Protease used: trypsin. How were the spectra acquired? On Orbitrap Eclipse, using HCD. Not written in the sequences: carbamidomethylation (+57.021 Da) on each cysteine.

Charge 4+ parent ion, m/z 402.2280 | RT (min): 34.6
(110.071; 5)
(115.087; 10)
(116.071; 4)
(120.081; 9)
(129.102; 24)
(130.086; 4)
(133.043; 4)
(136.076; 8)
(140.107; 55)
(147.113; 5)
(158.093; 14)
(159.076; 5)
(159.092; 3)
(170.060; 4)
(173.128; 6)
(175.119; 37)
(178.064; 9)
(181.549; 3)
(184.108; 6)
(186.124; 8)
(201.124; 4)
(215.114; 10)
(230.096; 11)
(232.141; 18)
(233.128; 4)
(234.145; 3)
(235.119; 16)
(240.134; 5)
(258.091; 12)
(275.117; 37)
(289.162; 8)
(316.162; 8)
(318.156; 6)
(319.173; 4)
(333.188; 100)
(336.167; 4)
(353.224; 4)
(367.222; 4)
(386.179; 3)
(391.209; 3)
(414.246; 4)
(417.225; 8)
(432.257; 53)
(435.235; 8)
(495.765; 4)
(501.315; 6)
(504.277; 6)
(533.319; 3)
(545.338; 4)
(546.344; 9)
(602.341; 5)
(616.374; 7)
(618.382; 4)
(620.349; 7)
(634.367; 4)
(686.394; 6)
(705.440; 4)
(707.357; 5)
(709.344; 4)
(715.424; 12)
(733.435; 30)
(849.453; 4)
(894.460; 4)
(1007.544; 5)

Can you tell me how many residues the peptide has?
14 residues.

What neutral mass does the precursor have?
The m/z less the proton mass (1.00728), all multiplied by 4, is 1604.883 Da.

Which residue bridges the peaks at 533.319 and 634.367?
The spacing of 101.048 matches threonine (T), whose residue mass is 101.048.

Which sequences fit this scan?
IGKPHTVPCK[Propionyl]VTGR
Conf.: 90%

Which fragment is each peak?
333.188 -> y3, 432.257 -> y4, 175.119 -> y1, 733.435 -> b7, 232.141 -> y2, 235.119 -> internal PH, 158.093 -> y1-NH3, 258.091 -> internal PC, 715.424 -> b7-H2O, 230.096 -> internal PC-CO, 215.114 -> y2-NH3, 316.162 -> y3-NH3, 435.235 -> internal PHTV, 186.124 -> internal GK, 616.374 -> y5, 173.128 -> internal TV-CO, 318.156 -> internal PHT-H2O, 110.071 -> imm. H, 159.076 -> internal TG, 336.167 -> internal PHT, 414.246 -> y4-H2O, 634.367 -> b6, 495.765 -> b9++, 705.440 -> a7, 201.124 -> internal TV, 133.043 -> imm. C(cam), 367.222 -> b7++, 533.319 -> b5

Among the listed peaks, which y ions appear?
y1, y2, y3, y4 and y5.

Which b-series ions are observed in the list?
b5, b6, b7 and b9.

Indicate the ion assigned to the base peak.
The ion y3 accounts for m/z 333.188: the last 3 residues (TGR), charge 1+.